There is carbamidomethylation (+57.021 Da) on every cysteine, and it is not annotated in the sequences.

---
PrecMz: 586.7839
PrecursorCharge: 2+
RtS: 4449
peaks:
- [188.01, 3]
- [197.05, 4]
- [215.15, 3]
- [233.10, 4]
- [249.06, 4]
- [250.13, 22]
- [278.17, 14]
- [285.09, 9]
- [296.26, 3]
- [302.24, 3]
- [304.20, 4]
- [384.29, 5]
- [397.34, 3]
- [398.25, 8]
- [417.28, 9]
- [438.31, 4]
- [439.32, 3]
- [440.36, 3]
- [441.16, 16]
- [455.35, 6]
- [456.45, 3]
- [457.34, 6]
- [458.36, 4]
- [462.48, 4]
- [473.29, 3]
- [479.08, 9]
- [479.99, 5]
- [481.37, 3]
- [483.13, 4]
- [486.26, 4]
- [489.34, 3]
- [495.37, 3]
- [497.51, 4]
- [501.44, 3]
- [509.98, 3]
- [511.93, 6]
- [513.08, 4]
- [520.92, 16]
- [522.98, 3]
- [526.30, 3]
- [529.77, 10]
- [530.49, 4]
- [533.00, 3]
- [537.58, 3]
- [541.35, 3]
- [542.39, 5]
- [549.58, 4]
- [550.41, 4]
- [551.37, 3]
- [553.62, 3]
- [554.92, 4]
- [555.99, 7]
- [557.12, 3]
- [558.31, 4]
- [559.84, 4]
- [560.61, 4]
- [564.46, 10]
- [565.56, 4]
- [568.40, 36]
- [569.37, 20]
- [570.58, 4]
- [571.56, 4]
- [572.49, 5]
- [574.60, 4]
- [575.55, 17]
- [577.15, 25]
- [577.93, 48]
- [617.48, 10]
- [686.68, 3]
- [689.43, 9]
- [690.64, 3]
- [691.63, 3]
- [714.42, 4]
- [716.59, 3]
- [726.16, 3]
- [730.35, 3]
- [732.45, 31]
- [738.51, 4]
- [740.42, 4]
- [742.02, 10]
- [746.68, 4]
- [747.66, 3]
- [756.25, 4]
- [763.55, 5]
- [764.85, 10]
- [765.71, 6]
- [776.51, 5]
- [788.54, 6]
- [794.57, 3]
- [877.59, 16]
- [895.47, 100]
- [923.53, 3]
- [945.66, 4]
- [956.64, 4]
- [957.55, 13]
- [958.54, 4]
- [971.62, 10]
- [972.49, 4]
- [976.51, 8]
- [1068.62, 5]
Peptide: NYYDSIIER
Chance of being right: 99%
PTMs: none
Calculated monoisotopic mass: 1171.5510 Da
Precursor mass error: +2.0 ppm
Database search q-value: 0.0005
Organism: Bacillus subtilis
Order not fixed by the main ion series: S5-I6, E8-R9
Fragment assignments: a2 (250.13) | b2 (278.17) | y2 (304.20) | y3 (417.28) | b3 (441.16) | y8-H2O 2+ (520.92) | y8 2+ (529.77) | prec-H2O 2+ (577.93) | y5 (617.48) | y6-H2O (714.42) | y6 (732.45) | y7 (895.47)

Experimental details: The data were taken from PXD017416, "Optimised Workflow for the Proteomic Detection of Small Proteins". The sample was obtained from Bacillus subtilis subsp. subtilis str. 168. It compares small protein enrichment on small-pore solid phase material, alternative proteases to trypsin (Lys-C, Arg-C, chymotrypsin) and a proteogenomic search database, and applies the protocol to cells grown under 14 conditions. Experimental condition: strain: 168 trp+; material: cells; extract: trypsin digest; method: LTQ Orbitrap Elite, CID. The sample was digested using trypsin. Precursor fragmentation: CID. Expect fragment mass errors of up to 0.5 m/z.